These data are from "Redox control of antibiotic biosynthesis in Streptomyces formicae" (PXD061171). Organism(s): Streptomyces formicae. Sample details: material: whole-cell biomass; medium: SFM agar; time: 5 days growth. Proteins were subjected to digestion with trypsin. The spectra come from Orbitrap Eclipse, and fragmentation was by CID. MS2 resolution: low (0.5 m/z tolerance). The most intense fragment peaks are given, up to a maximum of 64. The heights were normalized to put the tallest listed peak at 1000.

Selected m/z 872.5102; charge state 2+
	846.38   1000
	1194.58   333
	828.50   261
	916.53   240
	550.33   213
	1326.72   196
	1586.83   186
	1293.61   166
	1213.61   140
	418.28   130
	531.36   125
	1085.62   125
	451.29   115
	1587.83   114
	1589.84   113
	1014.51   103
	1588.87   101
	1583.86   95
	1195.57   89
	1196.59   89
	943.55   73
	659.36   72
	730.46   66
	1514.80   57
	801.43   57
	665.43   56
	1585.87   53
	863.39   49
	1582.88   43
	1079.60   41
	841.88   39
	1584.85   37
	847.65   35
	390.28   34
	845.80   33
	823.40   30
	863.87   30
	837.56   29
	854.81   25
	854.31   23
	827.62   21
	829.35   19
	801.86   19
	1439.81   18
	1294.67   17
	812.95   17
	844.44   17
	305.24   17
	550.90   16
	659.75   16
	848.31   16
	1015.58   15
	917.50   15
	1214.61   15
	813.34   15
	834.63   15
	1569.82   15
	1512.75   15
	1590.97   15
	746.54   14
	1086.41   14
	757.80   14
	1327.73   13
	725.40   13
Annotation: 451.29 -> y1; 550.33 -> y2; 665.43 -> y3; 828.50 -> y4; 943.55 -> y5; 1014.51 -> y6; 1085.62 -> y7; 1213.61 -> y8; 1326.72 -> y9; 418.28 -> b1; 531.36 -> b2; 659.36 -> b3; 730.46 -> b4; 801.43 -> b5; 916.53 -> b6; 1079.60 -> b7; 1194.58 -> b8; 1293.61 -> b9; 390.28 -> a1; 863.39 -> p-H2O^2; 829.35 -> y4 isotope; 917.50 -> b6 isotope; 1015.58 -> y6 isotope; 1214.61 -> y8 isotope; 1294.67 -> b9 isotope; 1327.73 -> y9 isotope
Proposed peptides:
1. [+304.2071]-LIQAADYDVK[+304.2071] [firm]
Mods: a TMTpro tag on the N-terminus and a TMTpro tag on K10
Molecular formula: C67[13C]14H132N14[15N]4O23
Share of listed intensity explained: 52%
Species: Streptomyces formicae
Precursor neutral mass: 1743.006 Da